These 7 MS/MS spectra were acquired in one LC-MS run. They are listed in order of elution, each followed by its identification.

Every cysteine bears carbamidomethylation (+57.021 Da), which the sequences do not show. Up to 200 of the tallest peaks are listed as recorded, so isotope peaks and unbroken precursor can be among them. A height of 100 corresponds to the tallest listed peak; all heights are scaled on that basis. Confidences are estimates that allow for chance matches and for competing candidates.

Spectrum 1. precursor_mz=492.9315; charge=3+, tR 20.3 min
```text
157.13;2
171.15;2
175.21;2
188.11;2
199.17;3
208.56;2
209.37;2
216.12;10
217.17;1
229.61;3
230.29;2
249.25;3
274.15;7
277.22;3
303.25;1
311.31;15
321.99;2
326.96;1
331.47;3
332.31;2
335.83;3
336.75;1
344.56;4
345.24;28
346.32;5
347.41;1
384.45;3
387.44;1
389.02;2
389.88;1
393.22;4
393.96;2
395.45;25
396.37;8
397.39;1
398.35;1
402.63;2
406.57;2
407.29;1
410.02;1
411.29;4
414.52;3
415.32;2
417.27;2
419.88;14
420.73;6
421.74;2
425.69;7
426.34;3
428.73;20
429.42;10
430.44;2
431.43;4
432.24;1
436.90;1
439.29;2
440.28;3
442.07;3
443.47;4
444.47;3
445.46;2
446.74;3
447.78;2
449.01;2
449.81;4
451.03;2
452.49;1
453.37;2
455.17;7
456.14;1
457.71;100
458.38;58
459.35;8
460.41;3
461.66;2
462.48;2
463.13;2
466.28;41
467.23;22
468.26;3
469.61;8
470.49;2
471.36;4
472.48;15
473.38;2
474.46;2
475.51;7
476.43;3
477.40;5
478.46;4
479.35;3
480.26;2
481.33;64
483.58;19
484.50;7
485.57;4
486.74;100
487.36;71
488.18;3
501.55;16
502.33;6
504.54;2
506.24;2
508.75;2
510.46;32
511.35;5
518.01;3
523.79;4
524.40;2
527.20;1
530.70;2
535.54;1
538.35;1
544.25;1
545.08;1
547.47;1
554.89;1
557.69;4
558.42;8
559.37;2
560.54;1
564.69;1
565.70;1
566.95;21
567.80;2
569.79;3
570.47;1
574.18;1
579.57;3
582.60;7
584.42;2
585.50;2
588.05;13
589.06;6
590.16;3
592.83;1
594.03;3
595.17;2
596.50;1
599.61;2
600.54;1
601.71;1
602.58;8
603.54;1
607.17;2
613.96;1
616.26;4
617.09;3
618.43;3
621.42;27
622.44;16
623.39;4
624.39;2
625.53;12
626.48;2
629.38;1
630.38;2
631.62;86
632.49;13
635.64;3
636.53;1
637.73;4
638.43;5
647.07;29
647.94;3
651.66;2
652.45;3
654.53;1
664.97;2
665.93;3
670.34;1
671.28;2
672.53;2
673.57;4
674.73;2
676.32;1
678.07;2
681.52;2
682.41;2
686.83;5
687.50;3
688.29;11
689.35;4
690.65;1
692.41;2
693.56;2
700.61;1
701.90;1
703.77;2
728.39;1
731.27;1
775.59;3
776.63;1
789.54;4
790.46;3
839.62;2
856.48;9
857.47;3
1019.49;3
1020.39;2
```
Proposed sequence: NTSQKEPAYIAVR [almost certain, 99%]
Matched intensity: 37%
Ion assignments:
175.21 y1+
274.15 y2+
345.24 y3+
458.38 y4+
621.42 y5+
311.31 y5++
692.41 y6+
789.54 y7+
395.45 y7++
588.05 y10++
631.62 y11++
216.12 b2+
688.29 b6+
856.48 b8+
428.73 b8++
1019.49 b9+
510.46 b9++
566.95 b10++
602.58 b11++
419.88 b8-H2O++
501.55 b9-H2O++
487.36 precursor-H2O+++
459.35 y4+ 13C
689.35 b6+ 13C
857.47 b8+ 13C
1020.39 b9+ 13C

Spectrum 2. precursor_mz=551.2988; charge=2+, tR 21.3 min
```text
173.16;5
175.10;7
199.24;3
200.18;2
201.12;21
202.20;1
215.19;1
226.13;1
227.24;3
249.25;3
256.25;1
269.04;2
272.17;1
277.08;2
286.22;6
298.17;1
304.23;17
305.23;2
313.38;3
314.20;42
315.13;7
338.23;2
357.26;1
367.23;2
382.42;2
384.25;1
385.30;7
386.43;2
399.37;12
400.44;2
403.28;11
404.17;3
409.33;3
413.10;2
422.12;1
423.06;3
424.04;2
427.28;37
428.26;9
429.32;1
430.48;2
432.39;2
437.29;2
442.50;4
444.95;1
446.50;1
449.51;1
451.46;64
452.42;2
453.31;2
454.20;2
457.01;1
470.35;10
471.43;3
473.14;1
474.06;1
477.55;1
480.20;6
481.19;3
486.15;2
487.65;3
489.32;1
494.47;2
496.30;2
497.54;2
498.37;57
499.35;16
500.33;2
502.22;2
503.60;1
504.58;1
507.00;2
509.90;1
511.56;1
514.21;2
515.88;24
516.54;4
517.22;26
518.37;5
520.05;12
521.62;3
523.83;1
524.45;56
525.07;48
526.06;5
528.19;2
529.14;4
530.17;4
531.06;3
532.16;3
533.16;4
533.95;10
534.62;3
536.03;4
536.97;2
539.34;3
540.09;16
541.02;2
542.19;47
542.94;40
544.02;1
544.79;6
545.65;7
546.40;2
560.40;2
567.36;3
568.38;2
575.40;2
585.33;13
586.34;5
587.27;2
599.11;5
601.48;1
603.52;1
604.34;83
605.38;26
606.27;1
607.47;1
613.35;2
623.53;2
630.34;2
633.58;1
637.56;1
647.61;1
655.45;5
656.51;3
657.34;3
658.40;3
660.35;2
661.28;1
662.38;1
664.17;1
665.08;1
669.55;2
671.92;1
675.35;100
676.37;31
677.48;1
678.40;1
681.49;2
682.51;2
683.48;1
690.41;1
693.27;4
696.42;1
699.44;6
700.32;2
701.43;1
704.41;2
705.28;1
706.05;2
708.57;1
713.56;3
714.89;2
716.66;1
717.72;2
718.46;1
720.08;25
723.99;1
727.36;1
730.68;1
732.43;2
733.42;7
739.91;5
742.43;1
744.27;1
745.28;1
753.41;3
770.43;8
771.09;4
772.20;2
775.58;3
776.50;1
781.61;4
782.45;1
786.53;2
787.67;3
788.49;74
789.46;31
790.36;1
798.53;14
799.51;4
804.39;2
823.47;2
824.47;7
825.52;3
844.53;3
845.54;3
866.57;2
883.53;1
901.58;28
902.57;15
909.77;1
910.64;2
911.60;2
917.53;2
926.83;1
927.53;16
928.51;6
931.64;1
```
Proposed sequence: AEILASNVER [almost certain, 99%]
Matched intensity: 61%
Ion assignments:
175.10 y1+
304.23 y2+
403.28 y3+
517.22 y4+
604.34 y5+
675.35 y6+
788.49 y7+
901.58 y8+
451.46 y8++
515.88 y9++
201.12 b2+
314.20 b3+
427.28 b4+
498.37 b5+
585.33 b6+
699.44 b7+
798.53 b8+
927.53 b9+
385.30 y3-H2O+
658.40 y6-NH3+
770.43 y7-H2O+
409.33 b4-H2O+
567.36 b6-H2O+
681.49 b7-H2O+
173.16 a2+
399.37 a4+
470.35 a5+
542.19 precursor-H2O++
386.43 y3-H2O+ 13C
404.17 y3+ 13C
428.26 b4+ 13C
518.37 y4+ 13C
605.38 y5+ 13C
676.37 y6+ 13C
700.32 b7+ 13C
789.46 y7+ 13C
799.51 b8+ 13C
902.57 y8+ 13C
928.51 b9+ 13C

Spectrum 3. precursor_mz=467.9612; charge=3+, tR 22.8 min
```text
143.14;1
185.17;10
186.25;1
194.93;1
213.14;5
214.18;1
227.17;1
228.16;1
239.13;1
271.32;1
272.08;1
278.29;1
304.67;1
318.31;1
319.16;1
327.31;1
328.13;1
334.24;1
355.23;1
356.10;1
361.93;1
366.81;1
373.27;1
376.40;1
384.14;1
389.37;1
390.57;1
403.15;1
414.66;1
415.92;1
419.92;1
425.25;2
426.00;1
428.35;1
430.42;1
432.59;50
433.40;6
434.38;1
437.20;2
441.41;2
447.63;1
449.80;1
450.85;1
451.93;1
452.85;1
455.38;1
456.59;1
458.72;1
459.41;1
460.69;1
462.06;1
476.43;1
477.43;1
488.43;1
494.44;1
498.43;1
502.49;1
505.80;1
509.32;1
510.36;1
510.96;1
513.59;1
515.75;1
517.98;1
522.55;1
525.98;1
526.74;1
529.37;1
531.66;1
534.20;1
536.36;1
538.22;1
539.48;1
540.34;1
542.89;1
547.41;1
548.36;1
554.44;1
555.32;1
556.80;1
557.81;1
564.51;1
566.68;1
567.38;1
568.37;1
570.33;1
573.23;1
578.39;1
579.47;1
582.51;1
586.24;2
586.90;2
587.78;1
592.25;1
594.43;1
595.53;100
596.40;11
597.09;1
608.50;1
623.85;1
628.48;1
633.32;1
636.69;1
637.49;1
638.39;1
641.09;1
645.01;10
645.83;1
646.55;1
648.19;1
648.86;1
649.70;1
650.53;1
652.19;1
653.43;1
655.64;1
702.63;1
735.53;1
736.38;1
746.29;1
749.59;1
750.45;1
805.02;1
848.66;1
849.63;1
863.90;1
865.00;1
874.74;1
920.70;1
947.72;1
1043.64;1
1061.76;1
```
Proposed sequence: LVGLRPIVVHGGGK [highly likely, 90%]
Matched intensity: 70%
Ion assignments:
432.59 y9++
595.53 y12++
645.01 y13++
213.14 b2+
425.25 b8++
185.17 a2+

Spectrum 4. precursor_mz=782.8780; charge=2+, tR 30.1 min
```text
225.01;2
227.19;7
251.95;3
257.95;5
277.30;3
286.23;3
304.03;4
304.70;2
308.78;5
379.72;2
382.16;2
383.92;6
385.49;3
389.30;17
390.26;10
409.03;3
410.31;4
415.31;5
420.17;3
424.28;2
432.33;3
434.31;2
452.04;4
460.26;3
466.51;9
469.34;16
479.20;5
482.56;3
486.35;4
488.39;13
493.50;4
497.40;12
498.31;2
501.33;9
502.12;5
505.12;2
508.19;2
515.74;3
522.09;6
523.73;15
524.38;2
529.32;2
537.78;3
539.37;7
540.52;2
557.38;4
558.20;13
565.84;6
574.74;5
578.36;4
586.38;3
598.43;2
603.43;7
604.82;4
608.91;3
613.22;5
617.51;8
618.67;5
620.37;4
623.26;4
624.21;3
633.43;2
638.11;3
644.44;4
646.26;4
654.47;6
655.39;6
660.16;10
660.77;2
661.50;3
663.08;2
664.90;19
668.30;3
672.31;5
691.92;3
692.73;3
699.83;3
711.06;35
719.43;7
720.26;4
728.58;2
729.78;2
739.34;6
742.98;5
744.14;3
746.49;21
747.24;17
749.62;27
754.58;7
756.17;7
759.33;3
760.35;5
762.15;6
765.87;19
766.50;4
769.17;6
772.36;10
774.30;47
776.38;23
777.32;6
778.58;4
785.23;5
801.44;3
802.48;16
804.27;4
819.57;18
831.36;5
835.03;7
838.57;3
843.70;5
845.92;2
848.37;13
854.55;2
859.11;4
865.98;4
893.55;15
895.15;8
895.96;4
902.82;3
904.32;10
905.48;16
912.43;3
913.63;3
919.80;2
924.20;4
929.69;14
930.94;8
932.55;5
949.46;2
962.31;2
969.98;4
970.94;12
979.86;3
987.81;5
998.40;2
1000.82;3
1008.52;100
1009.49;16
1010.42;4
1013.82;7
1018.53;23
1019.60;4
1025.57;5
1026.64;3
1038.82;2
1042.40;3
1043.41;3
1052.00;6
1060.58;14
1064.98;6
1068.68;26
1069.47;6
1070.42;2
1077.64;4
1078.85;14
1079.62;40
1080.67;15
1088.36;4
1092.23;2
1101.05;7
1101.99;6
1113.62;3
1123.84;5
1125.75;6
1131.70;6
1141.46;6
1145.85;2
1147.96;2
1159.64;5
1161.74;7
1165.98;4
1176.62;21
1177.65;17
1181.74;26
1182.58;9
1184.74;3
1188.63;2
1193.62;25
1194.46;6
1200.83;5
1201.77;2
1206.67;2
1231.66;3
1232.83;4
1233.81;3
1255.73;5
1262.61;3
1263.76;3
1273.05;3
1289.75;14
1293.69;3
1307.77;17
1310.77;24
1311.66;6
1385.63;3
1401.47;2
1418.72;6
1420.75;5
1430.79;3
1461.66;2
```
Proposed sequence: GSLNNADFEEVLEK [almost certain, 99%]
Matched intensity: 36%
Ion assignments:
389.30 y3+
488.39 y4+
617.51 y5+
746.49 y6+
893.55 y7+
1008.52 y8+
1079.62 y9+
1193.62 y10+
1307.77 y11+
1420.75 y12+
711.06 y12++
486.35 b5+
557.38 b6+
672.31 b7+
819.57 b8+
1176.62 b11+
1289.75 b12+
1418.72 b13+
469.34 b5-NH3+
539.37 b6-H2O+
801.44 b8-H2O+
802.48 b8-NH3+
1060.58 b10-NH3+
529.32 a6+
774.30 precursor-H2O++
540.52 b6-H2O+ 13C
1009.49 y8+ 13C
1080.67 y9+ 13C
1177.65 b11+ 13C
1194.46 y10+ 13C

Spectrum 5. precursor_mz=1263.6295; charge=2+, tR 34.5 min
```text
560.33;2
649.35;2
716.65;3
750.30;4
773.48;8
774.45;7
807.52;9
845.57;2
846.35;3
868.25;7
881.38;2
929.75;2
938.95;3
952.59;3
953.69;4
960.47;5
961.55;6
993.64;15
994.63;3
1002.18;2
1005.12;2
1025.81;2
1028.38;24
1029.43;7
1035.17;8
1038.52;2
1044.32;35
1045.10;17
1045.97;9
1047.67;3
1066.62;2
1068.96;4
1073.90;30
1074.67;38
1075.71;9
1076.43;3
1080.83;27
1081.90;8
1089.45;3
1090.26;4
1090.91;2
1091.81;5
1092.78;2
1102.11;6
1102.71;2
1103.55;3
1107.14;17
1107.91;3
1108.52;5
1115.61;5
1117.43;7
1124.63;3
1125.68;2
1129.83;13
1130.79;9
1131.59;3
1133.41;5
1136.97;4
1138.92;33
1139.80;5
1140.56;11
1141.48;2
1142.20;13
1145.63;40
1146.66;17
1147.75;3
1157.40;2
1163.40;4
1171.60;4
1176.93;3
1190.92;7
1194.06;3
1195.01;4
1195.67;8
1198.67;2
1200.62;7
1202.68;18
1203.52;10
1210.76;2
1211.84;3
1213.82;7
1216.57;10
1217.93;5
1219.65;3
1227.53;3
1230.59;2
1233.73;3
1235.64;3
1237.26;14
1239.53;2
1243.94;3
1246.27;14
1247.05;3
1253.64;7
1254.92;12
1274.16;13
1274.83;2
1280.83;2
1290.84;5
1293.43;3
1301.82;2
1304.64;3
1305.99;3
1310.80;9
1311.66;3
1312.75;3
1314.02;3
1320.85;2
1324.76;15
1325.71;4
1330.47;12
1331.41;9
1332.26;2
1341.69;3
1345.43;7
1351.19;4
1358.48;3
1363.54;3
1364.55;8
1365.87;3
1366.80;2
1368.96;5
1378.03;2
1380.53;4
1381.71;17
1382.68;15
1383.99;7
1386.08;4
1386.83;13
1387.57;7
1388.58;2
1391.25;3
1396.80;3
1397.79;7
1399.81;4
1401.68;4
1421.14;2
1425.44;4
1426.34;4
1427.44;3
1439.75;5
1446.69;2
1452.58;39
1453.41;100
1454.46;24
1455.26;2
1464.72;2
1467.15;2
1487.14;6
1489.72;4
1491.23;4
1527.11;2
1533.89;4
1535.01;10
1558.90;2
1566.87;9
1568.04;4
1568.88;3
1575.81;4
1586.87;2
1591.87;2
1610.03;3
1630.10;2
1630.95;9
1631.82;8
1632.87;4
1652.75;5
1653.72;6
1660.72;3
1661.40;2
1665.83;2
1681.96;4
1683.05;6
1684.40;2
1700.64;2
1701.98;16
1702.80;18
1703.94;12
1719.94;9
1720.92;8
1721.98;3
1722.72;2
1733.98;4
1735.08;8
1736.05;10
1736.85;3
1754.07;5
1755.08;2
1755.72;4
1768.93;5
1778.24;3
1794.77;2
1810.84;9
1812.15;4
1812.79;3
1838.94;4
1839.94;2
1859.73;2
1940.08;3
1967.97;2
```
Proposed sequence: HIHLSQEDLEALFGEGYELTPK [almost certain, 99%]
Matched intensity: 18%
Ion assignments:
807.52 y7+
993.64 y9+
1140.56 y10+
1324.76 y12+
1566.87 y14+
1681.96 y15+
1810.84 y16+
1138.92 y20++
845.57 b7+
960.47 b8+
1202.68 b10+
1386.83 b12+
1533.89 b13+
1719.94 b15+
1940.08 b17+
1035.17 b18++
1142.20 b20++
1129.83 y20-H2O++
1701.98 b15-H2O+
1254.92 precursor-H2O++
994.63 y9+ 13C
1141.48 y10+ 13C
1203.52 b10+ 13C
1325.71 y12+ 13C
1568.04 y14+ 13C
1720.92 b15+ 13C

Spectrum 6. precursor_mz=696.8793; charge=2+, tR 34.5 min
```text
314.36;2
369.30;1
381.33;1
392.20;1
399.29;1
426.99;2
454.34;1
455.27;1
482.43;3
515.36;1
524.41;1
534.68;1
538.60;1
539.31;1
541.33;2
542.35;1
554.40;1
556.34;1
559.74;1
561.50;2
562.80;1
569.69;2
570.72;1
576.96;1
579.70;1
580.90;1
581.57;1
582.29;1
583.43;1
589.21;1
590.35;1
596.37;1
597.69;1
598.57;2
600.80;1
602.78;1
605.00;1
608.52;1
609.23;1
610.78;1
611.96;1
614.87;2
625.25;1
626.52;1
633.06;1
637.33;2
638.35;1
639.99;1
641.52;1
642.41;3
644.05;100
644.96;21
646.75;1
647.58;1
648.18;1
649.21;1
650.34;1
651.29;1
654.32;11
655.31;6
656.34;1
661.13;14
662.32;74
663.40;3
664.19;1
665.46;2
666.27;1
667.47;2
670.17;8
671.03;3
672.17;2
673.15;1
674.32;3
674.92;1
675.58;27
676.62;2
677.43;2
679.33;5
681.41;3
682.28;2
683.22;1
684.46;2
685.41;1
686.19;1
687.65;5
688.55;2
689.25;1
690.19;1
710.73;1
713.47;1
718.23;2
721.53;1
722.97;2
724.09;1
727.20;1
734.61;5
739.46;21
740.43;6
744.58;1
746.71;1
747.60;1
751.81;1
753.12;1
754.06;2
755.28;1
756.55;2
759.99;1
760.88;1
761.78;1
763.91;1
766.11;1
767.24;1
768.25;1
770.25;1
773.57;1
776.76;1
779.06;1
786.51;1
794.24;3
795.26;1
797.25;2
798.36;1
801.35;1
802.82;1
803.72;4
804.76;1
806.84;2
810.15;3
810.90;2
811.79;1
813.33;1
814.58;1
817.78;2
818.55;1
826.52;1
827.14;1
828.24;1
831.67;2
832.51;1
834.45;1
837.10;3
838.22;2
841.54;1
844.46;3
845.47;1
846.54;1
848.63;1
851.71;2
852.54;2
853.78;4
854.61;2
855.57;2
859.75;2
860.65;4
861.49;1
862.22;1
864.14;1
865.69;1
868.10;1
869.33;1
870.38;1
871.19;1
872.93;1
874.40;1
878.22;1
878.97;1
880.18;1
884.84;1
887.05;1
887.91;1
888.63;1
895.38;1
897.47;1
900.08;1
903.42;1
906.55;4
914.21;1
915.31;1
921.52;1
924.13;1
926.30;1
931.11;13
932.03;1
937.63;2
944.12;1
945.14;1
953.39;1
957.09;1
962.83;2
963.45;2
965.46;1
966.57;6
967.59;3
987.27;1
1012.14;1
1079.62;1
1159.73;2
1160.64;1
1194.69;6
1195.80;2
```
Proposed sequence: VVDINIPFNFSK [highly likely, 90%]
Matched intensity: 13%
Ion assignments:
642.41 y5+
739.46 y6+
852.54 y7+
426.99 y7++
966.57 y8+
1194.69 y10+
654.32 b6+
637.33 b6-NH3+
734.61 b7-NH3+
638.35 b6-NH3+ 13C
655.31 b6+ 13C
740.43 y6+ 13C
967.59 y8+ 13C
1195.80 y10+ 13C

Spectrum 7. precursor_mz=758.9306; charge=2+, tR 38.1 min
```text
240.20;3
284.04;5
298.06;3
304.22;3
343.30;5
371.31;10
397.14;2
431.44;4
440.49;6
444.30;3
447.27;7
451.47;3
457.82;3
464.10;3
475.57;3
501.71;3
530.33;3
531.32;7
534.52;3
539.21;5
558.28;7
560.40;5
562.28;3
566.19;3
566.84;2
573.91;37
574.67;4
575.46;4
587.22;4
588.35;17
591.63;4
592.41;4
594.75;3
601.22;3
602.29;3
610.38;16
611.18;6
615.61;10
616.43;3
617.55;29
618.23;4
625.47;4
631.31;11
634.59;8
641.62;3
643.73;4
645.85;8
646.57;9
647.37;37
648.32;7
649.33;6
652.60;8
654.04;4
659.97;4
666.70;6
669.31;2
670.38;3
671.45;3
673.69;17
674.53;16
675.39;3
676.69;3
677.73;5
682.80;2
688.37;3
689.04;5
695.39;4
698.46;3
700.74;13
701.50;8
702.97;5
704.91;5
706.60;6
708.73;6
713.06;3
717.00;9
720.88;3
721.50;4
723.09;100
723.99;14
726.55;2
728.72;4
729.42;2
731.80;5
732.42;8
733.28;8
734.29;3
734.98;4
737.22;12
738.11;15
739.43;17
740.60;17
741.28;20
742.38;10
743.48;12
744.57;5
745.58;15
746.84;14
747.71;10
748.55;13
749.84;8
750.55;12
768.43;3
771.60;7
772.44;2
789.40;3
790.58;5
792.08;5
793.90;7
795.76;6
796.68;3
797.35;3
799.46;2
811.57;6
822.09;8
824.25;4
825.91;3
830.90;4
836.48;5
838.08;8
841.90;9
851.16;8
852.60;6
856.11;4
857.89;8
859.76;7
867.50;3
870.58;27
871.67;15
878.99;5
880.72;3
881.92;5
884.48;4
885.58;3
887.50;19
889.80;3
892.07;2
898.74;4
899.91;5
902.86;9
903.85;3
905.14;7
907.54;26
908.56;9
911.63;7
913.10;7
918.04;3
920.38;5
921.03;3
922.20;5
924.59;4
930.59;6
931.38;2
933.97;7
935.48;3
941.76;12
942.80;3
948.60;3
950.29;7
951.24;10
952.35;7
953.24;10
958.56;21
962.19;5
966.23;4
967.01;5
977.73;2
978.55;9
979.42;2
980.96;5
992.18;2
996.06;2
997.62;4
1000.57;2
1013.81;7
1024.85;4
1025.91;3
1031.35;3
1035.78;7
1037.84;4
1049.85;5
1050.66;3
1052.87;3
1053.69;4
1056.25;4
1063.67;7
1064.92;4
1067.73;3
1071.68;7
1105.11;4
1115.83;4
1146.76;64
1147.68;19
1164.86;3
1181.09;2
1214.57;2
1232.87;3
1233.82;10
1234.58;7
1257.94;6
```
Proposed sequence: GIISPAAFIPVFER [almost certain, 99%]
Matched intensity: 25%
Ion assignments:
304.22 y2+
647.37 y5+
907.54 y7+
978.55 y8+
1146.76 y10+
573.91 y10++
1233.82 y11+
617.55 y11++
371.31 b4+
610.38 b7+
870.58 b9+
743.48 y6-NH3+
739.43 b8-H2O+
343.30 a4+
749.84 precursor-H2O++
611.18 b7+ 13C
648.32 y5+ 13C
744.57 y6-NH3+ 13C
871.67 b9+ 13C
908.56 y7+ 13C
979.42 y8+ 13C
1147.68 y10+ 13C

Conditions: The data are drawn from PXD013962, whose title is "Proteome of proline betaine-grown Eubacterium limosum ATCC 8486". Organism of origin: Eubacterium limosum. Sample conditions: strain: ATCC 8486; material: cells; medium: defined medium with 50 mM proline betaine; treatment: growth substrate proline betaine. Proteolysis: trypsin. Run on Orbitrap Fusion. Expect fragment mass errors of up to 0.5 m/z.